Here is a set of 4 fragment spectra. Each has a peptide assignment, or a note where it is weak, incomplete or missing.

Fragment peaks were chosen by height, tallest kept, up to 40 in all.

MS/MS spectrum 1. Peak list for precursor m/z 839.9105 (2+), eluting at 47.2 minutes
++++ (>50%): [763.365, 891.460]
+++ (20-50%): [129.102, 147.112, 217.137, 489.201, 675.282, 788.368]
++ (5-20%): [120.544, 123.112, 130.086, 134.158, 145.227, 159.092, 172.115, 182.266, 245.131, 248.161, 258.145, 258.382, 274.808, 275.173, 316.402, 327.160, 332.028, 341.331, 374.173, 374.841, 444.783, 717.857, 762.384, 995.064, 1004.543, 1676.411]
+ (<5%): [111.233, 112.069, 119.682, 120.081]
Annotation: Imm-F at 120.08, y1-H2O at 129.10, y1-NH3 at 130.09, y1 at 147.11, Imm-W at 159.09, a2 at 217.14, b2 at 245.13, y2-NH3 at 258.15, y2 at 275.17, b3 at 374.17, b4 at 489.20, b5 at 675.28, y11++ at 717.86, y6 at 763.37, b6 at 788.37, y7 at 891.46, y8 at 1004.54
Hits:
- MLEDWIKPEN[Deamidated]FQK | 70%
- MLEDWIKPENFQ[Deamidated]K | 30%
Too few site-determining ions to place the modification firmly.

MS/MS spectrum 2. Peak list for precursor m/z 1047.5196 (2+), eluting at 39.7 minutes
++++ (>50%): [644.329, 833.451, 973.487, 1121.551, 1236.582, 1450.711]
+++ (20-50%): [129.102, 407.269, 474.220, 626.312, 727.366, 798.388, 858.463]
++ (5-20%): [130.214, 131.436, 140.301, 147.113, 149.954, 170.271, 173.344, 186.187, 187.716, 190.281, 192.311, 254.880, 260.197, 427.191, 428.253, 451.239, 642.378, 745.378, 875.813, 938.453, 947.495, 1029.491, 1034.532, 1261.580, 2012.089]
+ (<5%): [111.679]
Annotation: y1-H2O at 129.10, y1 at 147.11, y2 at 260.20, y3 at 407.27, internal-PSGNA at 427.19, internal-KEGI at 428.25, b4 at 474.22, b6-H2O at 626.31, b6 at 644.33, b7-H2O at 727.37, b7 at 745.38, y8 at 833.45, b8 at 858.46, y9 at 947.50, b9 at 973.49, y10 at 1034.53, y11 at 1121.55, y12 at 1236.58, b12 at 1261.58, y14 at 1450.71
Hits:
- SEKEGITLN[Deamidated]SSNPSGNAFLK | 99%
Modifications: deamidation on N9
Precursor error: -1.4 ppm
Share of listed intensity explained: 81%

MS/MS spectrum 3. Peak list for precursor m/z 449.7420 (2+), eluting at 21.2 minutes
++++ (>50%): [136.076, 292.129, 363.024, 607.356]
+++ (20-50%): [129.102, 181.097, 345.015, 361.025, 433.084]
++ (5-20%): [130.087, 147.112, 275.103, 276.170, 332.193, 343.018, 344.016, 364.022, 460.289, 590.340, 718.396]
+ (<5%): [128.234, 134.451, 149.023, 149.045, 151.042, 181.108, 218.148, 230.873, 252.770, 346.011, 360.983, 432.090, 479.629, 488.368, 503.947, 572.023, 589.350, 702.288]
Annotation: y1-H2O at 129.10, y1-NH3 at 130.09, Imm-Y at 136.08, y1 at 147.11, y2 at 218.15, b2-NH3 at 275.10, internal-FK at 276.17, b2 at 292.13, y3 at 332.19, y4 at 460.29, y5 at 607.36
Hits:
- YQFKNAK | 99%
Modifications: none
Precursor error: -1.6 ppm
Share of listed intensity explained: 51%

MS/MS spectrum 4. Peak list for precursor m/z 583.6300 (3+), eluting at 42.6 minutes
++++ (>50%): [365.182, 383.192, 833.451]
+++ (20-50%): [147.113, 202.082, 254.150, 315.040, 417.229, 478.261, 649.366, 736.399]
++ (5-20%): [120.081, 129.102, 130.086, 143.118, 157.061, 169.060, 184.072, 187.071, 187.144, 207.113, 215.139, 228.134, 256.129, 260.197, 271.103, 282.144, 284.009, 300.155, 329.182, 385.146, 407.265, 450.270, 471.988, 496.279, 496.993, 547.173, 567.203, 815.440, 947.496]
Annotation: Imm-F at 120.08, y1-H2O at 129.10, y1-NH3 at 130.09, y1 at 147.11, b2-H2O at 169.06, internal-NS-H2O at 184.07, b2 at 187.07, internal-IT-CO at 187.14, internal-NS at 202.08, internal-IT at 215.14, internal-LN at 228.13, y2 at 260.20, b3-H2O at 282.14, b3 at 300.16, internal-TLN at 329.18, b4-H2O at 383.19, y3 at 407.27, y8++ at 417.23, b5-H2O at 496.28, y6 at 649.37, y7 at 736.40, y8-H2O at 815.44, y8 at 833.45, y9 at 947.50
Hits:
- EGITLNSSNPSGNAFLK | 99%
Modifications: none
Precursor error: -3.4 ppm
Share of listed intensity explained: 69%

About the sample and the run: Species sampled: Homo sapiens. Digestion of the proteins employed trypsin. Fragmentation: HCD.